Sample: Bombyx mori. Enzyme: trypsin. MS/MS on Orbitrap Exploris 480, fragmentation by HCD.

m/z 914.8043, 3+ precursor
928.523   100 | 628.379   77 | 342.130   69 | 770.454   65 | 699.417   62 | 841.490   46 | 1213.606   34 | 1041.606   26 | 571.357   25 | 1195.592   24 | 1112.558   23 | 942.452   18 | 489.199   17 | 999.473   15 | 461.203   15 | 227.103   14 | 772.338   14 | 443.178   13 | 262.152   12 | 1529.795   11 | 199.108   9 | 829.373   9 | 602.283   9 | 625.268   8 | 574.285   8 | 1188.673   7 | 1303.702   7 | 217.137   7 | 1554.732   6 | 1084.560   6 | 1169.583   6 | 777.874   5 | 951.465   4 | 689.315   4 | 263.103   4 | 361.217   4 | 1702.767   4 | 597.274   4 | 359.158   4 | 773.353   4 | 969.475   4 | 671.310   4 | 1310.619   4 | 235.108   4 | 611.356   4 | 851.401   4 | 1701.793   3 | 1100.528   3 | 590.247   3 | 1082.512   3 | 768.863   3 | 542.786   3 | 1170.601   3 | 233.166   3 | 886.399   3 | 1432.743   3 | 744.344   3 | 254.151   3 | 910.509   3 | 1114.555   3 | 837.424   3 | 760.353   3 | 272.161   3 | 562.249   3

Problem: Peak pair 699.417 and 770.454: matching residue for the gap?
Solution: gap=71.037; residue=alanine (A); residue mass=71.037

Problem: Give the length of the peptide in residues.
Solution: The peptide has 26 residues.

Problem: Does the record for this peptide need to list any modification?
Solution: No, none to report.

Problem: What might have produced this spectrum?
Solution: LMDQHFGLGLTPEDFLSAAAGPLVSR
Match probability: 99%

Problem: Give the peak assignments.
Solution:
y10+ 928.523
y6+ 628.379
PED internal 342.130
y8+ 770.454
y7+ 699.417
y9+ 841.490
b11+ 1213.606
y11+ 1041.606
y5+ 571.357
b11-H2O+ 1195.592
b10+ 1112.558
b8+ 942.452
PEDF internal 489.199
b9+ 999.473
PE internal 227.103
TPED internal 443.178
y2+ 262.152
y15+ 1529.795
TP internal 199.108
b7+ 829.373
PEDFL internal 602.283
y12+ 1188.673
y13+ 1303.702
a2+ 217.137
b14+ 1554.732
a10+ 1084.560
b14++ 777.874
b17++ 951.465
PEDFLS internal 689.315
DF internal 263.103
y3+ 361.217
DF-CO internal 235.108
y6-NH3+ 611.356
b15++ 851.401
b15+ 1701.793
b14-H2O++ 768.863
y14+ 1432.743
GLT-H2O internal 254.151
y10-H2O+ 910.509
GLT internal 272.161